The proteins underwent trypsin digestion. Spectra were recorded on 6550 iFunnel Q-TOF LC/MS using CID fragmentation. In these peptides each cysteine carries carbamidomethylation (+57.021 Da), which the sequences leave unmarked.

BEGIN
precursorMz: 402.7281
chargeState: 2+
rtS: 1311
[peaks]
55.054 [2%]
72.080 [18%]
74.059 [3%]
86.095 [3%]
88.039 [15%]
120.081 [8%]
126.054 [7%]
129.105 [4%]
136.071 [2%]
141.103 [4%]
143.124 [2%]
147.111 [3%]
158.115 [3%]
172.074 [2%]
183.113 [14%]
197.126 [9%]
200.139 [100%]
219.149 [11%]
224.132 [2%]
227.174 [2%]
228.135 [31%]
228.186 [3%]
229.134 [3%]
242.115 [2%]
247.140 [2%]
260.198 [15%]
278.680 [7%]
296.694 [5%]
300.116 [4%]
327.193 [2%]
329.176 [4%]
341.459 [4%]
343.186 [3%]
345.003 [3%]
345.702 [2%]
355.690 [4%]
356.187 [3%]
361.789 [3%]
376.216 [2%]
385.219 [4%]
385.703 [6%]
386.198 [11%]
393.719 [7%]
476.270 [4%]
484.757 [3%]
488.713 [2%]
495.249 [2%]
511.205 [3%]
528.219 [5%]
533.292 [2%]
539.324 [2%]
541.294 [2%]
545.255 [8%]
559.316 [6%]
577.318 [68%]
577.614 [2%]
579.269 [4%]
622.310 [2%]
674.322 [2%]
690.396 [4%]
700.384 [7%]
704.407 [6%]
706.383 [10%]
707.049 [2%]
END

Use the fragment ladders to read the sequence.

Precursor m/z 402.7281, charge 2+, neutral mass 803.442 Da.

Starting from water plus a proton (19.018), the y series reads from the C-terminus:
y1 147.111: +128.093 = K
y2 260.198: +113.087 = L/I
y4 476.270: +216.072 = perhaps D + T, or E + S (order unknown)
y5 577.318: +101.048 = T
y6 690.396: +113.078 = L/I
Gap from the last y ion to MH+: 114.05 = N

b series, read from the N-terminus, starting from a proton (1.007):
b2 228.135: +227.128 = perhaps A + R, or L/I + N, or Q + V (order unknown)
b3 329.176: +101.041 = T
b5 545.255: +216.079 = perhaps D + T, or E + S (order unknown)
The last b ion falls 241.18 short of MH+ minus water, which corresponds to perhaps K + L/I (order unknown)

From these steps alone: NLT[216.079 Da]LK. L = Leu or Ile.

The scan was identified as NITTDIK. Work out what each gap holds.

216.079 Da is TD, whose residues add up to 216.075.
Total: 803.439 Da calculated, 803.442 Da from the precursor.

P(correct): 90%
Ions assigned: y1 147.111, y2 260.198, y4 476.270, y5 577.318, y6 690.396, y6^2+ 345.702, b2 228.135, b3 329.176, b5 545.255, y5-H2O 559.316, a2 200.139, prec-H2O^2+ 393.719, immonium T 74.059, immonium L/I 86.095, immonium D 88.039